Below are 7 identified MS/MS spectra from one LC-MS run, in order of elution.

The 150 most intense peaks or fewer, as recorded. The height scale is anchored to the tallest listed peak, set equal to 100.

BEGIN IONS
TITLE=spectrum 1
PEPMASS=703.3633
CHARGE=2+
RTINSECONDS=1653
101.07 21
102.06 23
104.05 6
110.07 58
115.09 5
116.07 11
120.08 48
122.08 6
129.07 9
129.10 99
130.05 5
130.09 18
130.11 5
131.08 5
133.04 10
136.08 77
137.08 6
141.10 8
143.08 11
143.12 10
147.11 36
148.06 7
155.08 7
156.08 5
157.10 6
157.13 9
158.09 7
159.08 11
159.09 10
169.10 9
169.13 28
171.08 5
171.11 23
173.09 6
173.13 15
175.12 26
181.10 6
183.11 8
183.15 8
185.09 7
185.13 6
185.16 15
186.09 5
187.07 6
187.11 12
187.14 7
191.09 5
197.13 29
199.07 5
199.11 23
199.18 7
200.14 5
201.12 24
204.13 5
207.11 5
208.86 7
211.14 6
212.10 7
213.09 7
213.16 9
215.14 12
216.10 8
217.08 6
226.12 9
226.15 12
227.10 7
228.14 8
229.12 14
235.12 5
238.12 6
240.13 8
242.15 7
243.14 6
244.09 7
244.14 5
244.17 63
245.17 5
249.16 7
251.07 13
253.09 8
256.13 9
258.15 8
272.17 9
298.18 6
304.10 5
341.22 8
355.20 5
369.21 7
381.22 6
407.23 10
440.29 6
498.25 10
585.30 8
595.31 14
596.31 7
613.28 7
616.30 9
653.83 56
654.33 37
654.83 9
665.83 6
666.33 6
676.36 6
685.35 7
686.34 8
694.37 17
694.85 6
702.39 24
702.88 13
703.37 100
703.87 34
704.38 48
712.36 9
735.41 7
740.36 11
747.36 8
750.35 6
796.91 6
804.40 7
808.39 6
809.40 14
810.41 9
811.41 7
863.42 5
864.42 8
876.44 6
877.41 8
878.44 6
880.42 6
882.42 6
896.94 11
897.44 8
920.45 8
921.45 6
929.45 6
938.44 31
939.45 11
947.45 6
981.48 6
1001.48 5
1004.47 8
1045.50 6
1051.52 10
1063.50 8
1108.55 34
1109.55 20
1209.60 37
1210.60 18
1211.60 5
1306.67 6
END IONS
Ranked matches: {"VPTGLEDVSTYPK": "99%"}
Theoretical neutral mass: 1404.7137 Da
Share of listed intensity explained: 49%
Backbone bonds with an ion: 11 of 12
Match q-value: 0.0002
Order not shown by the fragments: S9-T10
Interpreted peaks: 102.06 = imm E, 129.10 = y(1)-H2O, 130.09 = y(1)-NH3, 130.11 = y(1)-H2O 13C, 136.08 = imm Y, 137.08 = imm Y 13C, 147.11 = y(1), 169.13 = a(2), 197.13 = b(2), 226.15 = y(2)-H2O, 238.12 = int. PTG-H2O, 244.17 = y(2), 245.17 = y(2) 13C, 256.13 = int. PTG, 298.18 = b(3), 355.20 = b(4), 369.21 = int. PTGL, 407.23 = y(3), 498.25 = int. PTGLE, 595.31 = y(5), 596.31 = y(5) 13C, 613.28 = int. PTGLED, 653.83 = y(12)++, 654.33 = y(12)++ 13C, 654.83 = y(12)++ 13C2, 676.36 = y(6)-H2O, 694.37 = y(6), 694.85 = precursor-NH3++, 703.37 = precursor++, 703.87 = precursor++ 13C, 712.36 = b(7), 809.40 = y(7), 810.41 = y(7) 13C, 811.41 = y(7) 13C2, 920.45 = y(8)-H2O, 921.45 = y(8)-H2O 13C, 938.44 = y(8), 939.45 = y(8) 13C, 981.48 = b(10)-H2O, 1051.52 = y(9), 1108.55 = y(10), 1109.55 = y(10) 13C, 1209.60 = y(11), 1210.60 = y(11) 13C, 1211.60 = y(11) 13C2, 1306.67 = y(12)

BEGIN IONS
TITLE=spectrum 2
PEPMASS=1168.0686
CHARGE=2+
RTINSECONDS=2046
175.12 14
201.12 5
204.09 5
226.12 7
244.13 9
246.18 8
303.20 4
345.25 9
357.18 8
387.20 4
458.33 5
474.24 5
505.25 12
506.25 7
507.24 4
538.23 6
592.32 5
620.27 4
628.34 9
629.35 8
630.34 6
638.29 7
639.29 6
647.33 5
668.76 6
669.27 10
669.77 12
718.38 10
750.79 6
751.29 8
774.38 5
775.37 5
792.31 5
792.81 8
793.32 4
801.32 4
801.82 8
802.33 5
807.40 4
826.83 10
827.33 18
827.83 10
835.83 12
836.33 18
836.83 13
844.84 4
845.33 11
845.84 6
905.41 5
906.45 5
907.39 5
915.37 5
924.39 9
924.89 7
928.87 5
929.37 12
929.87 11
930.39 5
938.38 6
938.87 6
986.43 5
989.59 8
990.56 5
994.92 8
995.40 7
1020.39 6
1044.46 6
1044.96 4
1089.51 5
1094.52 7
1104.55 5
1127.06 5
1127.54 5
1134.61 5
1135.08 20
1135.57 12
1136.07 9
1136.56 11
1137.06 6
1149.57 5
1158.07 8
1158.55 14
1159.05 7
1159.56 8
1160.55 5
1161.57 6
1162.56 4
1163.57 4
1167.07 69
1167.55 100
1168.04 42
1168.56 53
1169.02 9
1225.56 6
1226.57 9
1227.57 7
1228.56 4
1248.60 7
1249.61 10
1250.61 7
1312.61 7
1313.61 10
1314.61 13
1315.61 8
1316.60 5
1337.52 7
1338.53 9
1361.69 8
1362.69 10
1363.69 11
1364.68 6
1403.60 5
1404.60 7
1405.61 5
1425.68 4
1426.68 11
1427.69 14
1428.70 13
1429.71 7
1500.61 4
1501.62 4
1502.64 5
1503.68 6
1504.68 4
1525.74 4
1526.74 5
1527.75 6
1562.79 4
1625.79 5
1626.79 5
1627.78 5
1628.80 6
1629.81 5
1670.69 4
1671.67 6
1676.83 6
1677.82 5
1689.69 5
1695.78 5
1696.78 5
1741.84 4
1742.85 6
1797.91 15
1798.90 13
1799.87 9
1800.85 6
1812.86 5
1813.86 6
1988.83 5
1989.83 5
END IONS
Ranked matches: {"DKM(ox)FPAGTTYLNYVATNEVGK": "90%"}
Theoretical neutral mass: 2334.1202 Da
Share of listed intensity explained: 8%
Backbone bonds with an ion: 5 of 20
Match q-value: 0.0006
From protein: Uncharacterized protein (pdam_00023982, A0A3M6UMP9)
Position in protein: 661-681
Order not shown by the fragments: D1-K2, M3-F4, P5-V14, T16-E18, V19-K21
Interpreted peaks: 226.12 = b(2)-H2O, 244.13 = b(2), 303.20 = y(3), 474.24 = b(4)-CH4SO, 538.23 = b(4), 647.33 = y(6), 718.38 = y(7), 1136.07 = precursor-CH4SO++, 1136.56 = precursor-CH4SO++ 13C, 1137.06 = precursor-CH4SO++ 13C2, 1797.91 = y(17), 1798.90 = y(17) 13C

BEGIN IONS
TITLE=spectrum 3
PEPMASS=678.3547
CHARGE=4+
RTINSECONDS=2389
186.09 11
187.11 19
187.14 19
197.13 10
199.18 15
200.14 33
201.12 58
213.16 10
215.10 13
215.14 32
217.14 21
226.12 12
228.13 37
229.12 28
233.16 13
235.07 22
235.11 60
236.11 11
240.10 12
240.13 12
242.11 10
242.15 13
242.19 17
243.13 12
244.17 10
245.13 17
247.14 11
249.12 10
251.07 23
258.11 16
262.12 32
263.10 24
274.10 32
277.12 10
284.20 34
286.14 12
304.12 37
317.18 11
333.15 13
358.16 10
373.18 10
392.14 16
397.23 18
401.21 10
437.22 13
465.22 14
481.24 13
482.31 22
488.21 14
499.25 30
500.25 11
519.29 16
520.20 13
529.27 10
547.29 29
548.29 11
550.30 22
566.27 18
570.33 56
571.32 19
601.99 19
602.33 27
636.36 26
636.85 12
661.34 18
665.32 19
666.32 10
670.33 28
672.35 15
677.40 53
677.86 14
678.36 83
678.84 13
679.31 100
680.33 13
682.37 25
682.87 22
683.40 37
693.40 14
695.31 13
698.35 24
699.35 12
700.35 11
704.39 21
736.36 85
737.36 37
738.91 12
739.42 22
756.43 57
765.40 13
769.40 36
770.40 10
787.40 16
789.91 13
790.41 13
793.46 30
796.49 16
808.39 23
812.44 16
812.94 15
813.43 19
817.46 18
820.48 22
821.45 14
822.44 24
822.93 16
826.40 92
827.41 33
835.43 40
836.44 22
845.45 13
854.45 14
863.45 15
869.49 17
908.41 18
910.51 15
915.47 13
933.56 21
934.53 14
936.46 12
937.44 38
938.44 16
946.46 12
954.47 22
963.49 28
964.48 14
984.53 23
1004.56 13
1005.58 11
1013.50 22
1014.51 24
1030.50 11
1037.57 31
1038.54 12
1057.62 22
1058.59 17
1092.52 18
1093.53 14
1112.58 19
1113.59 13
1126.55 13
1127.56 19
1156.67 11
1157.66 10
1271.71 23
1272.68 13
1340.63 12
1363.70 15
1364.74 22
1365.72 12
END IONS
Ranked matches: {"IKVGSPTIGGFVDVTGDLQGAQAHTEL": "90%"}
Theoretical neutral mass: 2709.3974 Da
Share of listed intensity explained: 28%
Backbone bonds with an ion: 13 of 26
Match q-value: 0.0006
Order not shown by the fragments: I1-K2, V3-T7, G9-F11, T15-D17, Q22-A23, H24-L27
Interpreted peaks: 228.13 = int. IGG, 242.11 = int. GSP, 242.19 = b(2), 243.13 = y(2)-H2O, 262.12 = int. GGF, 274.10 = int. TGD, 286.14 = int. SPT, 481.24 = y(4)-H2O, 499.25 = y(4), 570.33 = b(12)-NH3++, 636.36 = b(13)++, 678.36 = precursor++++, 680.33 = y(6)-H2O, 683.40 = b(7), 698.35 = y(6), 699.35 = y(6) 13C, 700.35 = y(6) 13C2, 769.40 = y(7), 770.40 = y(7) 13C, 796.49 = b(8), 808.39 = y(8)-H2O, 813.43 = b(17)-H2O++, 822.44 = b(17)++, 826.40 = y(8), 827.41 = y(8) 13C, 936.46 = y(9)-H2O, 937.44 = y(9)-NH3, 938.44 = y(9)-NH3 13C, 954.47 = y(9), 1014.51 = y(20)++, 1057.62 = b(11), 1156.67 = b(12), 1271.71 = b(13), 1340.63 = y(13)

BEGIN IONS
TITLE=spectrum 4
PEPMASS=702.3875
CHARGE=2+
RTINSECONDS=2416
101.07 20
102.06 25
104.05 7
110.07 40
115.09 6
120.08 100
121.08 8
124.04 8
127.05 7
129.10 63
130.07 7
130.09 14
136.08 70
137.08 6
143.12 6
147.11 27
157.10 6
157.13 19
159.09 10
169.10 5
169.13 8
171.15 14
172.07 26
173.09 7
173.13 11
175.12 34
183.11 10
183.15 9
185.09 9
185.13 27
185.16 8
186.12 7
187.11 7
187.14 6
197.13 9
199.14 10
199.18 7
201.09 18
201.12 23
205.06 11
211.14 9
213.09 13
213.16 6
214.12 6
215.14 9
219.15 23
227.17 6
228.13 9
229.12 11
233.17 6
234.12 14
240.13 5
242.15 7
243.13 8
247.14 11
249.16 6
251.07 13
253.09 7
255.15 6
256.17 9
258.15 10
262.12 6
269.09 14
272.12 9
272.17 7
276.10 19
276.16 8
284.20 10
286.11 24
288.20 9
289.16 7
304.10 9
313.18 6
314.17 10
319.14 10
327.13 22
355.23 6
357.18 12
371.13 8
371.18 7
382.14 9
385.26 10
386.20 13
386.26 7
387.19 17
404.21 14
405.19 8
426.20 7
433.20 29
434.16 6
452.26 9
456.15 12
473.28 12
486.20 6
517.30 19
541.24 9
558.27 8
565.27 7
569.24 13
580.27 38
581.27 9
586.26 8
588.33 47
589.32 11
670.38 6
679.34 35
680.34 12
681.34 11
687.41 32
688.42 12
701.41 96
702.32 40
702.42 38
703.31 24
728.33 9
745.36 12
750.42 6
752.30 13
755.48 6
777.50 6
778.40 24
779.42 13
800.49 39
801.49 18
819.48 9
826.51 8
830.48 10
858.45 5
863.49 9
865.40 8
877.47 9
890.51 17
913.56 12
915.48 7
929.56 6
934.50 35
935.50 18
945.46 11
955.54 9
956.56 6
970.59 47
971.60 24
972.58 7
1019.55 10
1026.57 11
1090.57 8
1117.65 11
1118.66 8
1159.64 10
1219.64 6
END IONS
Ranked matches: {"LAEAEASLM(ox)ALLR": "90%"}
Theoretical neutral mass: 1402.7490 Da
Share of listed intensity explained: 8%
Backbone bonds with an ion: 7 of 12
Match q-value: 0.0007
Order not shown by the fragments: L1-A2, S7-L11
Interpreted peaks: 102.06 = imm E, 104.05 = imm M, 157.13 = a(2), 175.12 = y(1), 185.13 = b(2), 288.20 = y(2), 314.17 = b(3), 819.48 = y(7), 826.51 = y(8)-CH4SO, 890.51 = y(8), 1019.55 = y(9), 1219.64 = y(11)
Likely co-fragmented peptide: GM(ox)ALNLEPDNVGVVVFGNDK/3 at m/z 702.02, with 147.11 = y(1), 205.06 = b(2), 276.10 = b(3), 433.20 = y(4), 580.27 = y(5), 679.34 = y(6), 745.36 = b(7), 778.40 = y(7), 934.50 = y(9)

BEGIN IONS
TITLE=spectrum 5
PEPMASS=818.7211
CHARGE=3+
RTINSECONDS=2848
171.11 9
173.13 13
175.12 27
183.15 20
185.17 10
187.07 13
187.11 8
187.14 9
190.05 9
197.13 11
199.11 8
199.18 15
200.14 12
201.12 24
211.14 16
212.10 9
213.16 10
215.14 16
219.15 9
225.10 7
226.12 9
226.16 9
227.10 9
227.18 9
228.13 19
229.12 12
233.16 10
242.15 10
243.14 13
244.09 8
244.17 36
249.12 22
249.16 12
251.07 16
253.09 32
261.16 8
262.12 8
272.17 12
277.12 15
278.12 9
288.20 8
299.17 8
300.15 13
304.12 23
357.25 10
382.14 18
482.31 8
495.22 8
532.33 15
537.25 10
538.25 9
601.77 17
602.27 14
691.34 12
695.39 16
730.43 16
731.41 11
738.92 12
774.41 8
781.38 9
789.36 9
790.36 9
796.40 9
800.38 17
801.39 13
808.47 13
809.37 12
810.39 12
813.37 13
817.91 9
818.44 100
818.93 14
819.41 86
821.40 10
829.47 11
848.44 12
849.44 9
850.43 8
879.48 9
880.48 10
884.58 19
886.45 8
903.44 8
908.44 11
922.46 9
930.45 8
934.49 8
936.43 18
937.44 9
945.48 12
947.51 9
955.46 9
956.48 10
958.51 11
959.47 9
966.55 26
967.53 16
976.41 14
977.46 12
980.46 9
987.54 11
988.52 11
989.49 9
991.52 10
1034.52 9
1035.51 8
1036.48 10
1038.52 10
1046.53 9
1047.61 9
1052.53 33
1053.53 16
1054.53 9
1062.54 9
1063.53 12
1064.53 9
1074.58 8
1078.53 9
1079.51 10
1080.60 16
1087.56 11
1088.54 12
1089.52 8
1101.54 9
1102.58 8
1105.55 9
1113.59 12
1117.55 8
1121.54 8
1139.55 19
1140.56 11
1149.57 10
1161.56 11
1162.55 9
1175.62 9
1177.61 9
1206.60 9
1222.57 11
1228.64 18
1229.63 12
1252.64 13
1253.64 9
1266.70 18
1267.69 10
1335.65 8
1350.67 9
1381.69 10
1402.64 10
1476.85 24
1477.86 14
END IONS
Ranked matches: {"DHELFFFHELSPGSC(cam)FFLPK": "99%"}
Theoretical neutral mass: 2453.1514 Da
Share of listed intensity explained: 21%
Backbone bonds with an ion: 12 of 19
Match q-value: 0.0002
Order not shown by the fragments: D1-H2, G13-F17, P19-K20
Interpreted peaks: 225.10 = a(2), 226.16 = y(2)-H2O, 244.17 = y(2), 253.09 = b(2), 357.25 = y(3), 382.14 = b(3), 495.22 = b(4), 537.25 = b(8)++, 601.77 = b(9)++, 602.27 = b(9)++ 13C, 691.34 = y(12)++, 789.36 = b(6), 790.36 = b(6) 13C, 813.37 = b(14)-H2O++, 936.43 = b(7), 955.46 = y(8), 980.46 = y(16)++, 1034.52 = y(9)-H2O, 1035.51 = y(9)-NH3, 1052.53 = y(9), 1053.53 = y(9) 13C, 1054.53 = y(9) 13C2, 1101.54 = y(18)++, 1121.54 = y(10)-H2O, 1139.55 = y(10), 1140.56 = y(10) 13C, 1161.56 = y(19)-NH3++, 1252.64 = y(11), 1253.64 = y(11) 13C, 1381.69 = y(12), 1402.64 = b(11)

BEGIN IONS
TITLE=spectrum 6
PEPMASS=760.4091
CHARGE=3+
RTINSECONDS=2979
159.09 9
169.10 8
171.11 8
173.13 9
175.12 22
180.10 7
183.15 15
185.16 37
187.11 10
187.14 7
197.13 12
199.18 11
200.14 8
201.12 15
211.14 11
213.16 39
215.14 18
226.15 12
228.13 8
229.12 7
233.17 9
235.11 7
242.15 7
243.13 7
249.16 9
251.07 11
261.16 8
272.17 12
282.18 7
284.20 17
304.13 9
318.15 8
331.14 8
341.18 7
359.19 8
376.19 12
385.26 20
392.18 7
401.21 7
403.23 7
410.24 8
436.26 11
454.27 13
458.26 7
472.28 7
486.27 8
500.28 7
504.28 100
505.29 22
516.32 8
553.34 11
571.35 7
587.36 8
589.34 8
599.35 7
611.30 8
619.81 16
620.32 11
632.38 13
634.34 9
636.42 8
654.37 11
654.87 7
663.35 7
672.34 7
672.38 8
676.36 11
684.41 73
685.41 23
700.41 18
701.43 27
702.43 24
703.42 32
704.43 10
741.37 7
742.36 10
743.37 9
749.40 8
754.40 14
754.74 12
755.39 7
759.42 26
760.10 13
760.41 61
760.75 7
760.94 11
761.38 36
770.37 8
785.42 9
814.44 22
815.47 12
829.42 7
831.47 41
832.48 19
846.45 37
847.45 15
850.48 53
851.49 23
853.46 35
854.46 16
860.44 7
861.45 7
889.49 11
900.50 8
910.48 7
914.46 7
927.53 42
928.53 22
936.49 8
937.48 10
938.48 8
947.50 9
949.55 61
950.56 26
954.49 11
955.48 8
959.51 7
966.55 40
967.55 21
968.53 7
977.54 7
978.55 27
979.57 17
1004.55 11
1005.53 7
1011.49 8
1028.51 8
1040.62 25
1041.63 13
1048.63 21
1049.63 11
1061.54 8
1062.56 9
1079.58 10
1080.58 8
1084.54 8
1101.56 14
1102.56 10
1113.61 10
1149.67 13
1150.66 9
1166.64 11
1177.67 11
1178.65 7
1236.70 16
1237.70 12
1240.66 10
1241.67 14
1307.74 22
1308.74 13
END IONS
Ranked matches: {"LGC(cam)PKPSLIFSTFFPALQGAK": "90%"}
Theoretical neutral mass: 2278.2184 Da
Share of listed intensity explained: 21%
Backbone bonds with an ion: 12 of 20
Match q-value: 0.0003
Order not shown by the fragments: L1-G2, P4-L8, Q18-K21
Interpreted peaks: 171.11 = b(2), 200.14 = y(2)-H2O, 201.12 = y(2)-NH3, 282.18 = int. PAL, 331.14 = b(3), 403.23 = y(4), 410.24 = int. PKPS, 516.32 = y(5), 587.36 = y(6), 684.41 = y(7), 685.41 = y(7) 13C, 754.40 = precursor-H2O+++, 754.74 = precursor-H2O+++ 13C, 814.44 = y(8)-NH3, 831.47 = y(8), 832.48 = y(8) 13C, 853.46 = b(8), 854.46 = b(8) 13C, 966.55 = b(9), 967.55 = b(9) 13C, 978.55 = y(9), 1062.56 = y(10)-NH3, 1079.58 = y(10), 1080.58 = y(10) 13C, 1113.61 = b(10), 1166.64 = y(11)

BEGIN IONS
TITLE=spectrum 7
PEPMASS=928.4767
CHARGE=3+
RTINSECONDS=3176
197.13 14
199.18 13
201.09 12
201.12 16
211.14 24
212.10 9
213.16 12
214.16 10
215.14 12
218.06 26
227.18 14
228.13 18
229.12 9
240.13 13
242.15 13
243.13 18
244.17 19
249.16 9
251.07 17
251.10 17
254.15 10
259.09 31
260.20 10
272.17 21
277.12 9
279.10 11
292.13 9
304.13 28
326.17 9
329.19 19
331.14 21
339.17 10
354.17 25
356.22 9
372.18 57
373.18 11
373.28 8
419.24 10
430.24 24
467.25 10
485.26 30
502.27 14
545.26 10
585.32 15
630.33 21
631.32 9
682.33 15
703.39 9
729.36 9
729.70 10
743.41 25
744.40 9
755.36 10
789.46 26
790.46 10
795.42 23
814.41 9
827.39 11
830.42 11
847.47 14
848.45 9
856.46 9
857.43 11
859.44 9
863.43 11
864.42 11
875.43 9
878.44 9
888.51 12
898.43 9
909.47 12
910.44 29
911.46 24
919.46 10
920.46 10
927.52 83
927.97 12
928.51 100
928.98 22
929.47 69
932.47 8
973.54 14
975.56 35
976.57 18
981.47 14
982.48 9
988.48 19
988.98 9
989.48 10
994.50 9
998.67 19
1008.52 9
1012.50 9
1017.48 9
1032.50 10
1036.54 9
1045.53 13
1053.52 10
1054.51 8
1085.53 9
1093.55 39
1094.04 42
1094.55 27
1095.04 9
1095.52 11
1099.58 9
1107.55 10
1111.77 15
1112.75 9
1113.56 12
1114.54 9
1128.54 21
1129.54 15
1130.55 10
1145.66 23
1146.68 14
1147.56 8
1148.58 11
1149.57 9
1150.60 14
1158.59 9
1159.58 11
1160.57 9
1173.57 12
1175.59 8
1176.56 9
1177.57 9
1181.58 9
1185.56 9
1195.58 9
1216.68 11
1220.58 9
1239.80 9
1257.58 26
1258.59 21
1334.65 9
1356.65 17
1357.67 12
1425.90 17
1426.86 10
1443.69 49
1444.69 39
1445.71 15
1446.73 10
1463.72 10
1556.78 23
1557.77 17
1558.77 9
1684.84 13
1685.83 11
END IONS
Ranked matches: {"EELLLPIYQQISVEFADLHDTPGR": "99%"}
Theoretical neutral mass: 2782.4178 Da
Share of listed intensity explained: 34%
Backbone bonds with an ion: 18 of 23
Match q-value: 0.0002
Order not shown by the fragments: P6-I7, Y8-Q9, P22-R24
Interpreted peaks: 259.09 = b(2), 329.19 = y(3), 354.17 = b(3)-H2O, 356.22 = int. ELL, 372.18 = b(3), 373.18 = b(3) 13C, 430.24 = y(4), 467.25 = b(4)-H2O, 485.26 = b(4), 502.27 = int. PIYQ, 545.26 = y(5), 630.33 = int. PIYQQ, 682.33 = y(6), 743.41 = int. PIYQQI, 744.40 = int. PIYQQI 13C, 790.46 = b(7)-H2O, 795.42 = y(7), 898.43 = y(16)-NH3++, 910.44 = y(8), 981.47 = y(9), 982.48 = y(9) 13C, 988.48 = y(17)++, 988.98 = y(17)++ 13C, 989.48 = y(17)++ 13C2, 1093.55 = y(19)++, 1094.04 = y(19)++ 13C, 1094.55 = y(19)++ 13C2, 1095.04 = y(19)++ 13C3, 1128.54 = y(10), 1129.54 = y(10) 13C, 1257.58 = y(11), 1258.59 = y(11) 13C, 1356.65 = y(12), 1443.69 = y(13), 1444.69 = y(13) 13C, 1556.78 = y(14), 1557.77 = y(14) 13C, 1558.77 = y(14) 13C2, 1684.84 = y(15), 1685.83 = y(15) 13C

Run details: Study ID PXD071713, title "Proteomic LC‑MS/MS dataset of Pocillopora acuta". Species: Pocillopora acuta. The study asks which coral proteins change at the onset of metamorphosis, from swimming planula to the metamorphosis-committed settler (stage 4). Pools of larvae from distinct brooding Pocillopora acuta parent colonies were sampled at both stages to consider maternal carry-over effects. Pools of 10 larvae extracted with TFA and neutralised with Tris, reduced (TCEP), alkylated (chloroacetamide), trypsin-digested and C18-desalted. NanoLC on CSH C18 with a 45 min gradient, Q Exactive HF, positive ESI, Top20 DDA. The enzyme used for digestion was trypsin. MS instrument: Q Exactive HF | fragmentation: HCD.